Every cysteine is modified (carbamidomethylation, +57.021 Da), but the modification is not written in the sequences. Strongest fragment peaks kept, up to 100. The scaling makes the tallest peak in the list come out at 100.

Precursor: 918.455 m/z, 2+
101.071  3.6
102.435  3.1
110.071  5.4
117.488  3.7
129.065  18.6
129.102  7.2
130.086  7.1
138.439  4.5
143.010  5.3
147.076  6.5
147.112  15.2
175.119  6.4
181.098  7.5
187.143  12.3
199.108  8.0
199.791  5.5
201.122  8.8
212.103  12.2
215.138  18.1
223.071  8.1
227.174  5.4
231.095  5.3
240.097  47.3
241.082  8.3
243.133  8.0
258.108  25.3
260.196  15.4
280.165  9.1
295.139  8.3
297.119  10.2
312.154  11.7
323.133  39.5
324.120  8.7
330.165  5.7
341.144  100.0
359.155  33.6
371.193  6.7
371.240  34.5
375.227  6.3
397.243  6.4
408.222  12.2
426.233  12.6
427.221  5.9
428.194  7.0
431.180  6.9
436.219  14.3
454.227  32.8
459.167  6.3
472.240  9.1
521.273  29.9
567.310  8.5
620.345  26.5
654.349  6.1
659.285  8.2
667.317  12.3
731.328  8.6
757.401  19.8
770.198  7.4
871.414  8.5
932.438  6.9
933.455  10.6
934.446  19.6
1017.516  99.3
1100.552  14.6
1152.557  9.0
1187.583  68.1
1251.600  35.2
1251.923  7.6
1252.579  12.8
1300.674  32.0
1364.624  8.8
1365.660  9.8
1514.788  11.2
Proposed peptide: EQTLISM[+15.9949]PYHVCTLK
Match confidence: almost certain, 99%
Mods: oxidation on M7
Monoisotopic mass: 1834.8957 Da
Share of listed intensity explained: 57%
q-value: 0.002
Residues the ladder does not order: E1-Q2, I5-M7, P8-Y9, C12-T13
Peaks accounted for:
| m/z | ion |
|---|---|
| 101.071 | Imm-Q |
| 110.071 | Imm-H |
| 129.102 | y1-H2O |
| 130.086 | y1-NH3 |
| 147.112 | y1 |
| 187.143 | TL-CO internal |
| 201.122 | IS internal |
| 215.138 | TL internal |
| 227.174 | LI internal |
| 240.097 | b2-H2O |
| 241.082 | b2-NH3 |
| 258.108 | b2 |
| 260.196 | y2 |
| 341.144 | b3-H2O |
| 359.155 | b3 |
| 454.227 | b4-H2O |
| 472.240 | b4 |
| 521.273 | y4 |
| 567.310 | b5-H2O |
| 620.345 | y5 |
| 654.349 | b6-H2O |
| 757.401 | y6 |
| 1017.516 | y8 |
| 1100.552 | y9-CH4SO |
| 1187.583 | y10-CH4SO |
| 1300.674 | y11-CH4SO |

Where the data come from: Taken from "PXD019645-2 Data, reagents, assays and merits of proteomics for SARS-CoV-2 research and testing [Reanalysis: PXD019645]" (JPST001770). The protease here was trypsin. MS used: Orbitrap Fusion Lumos.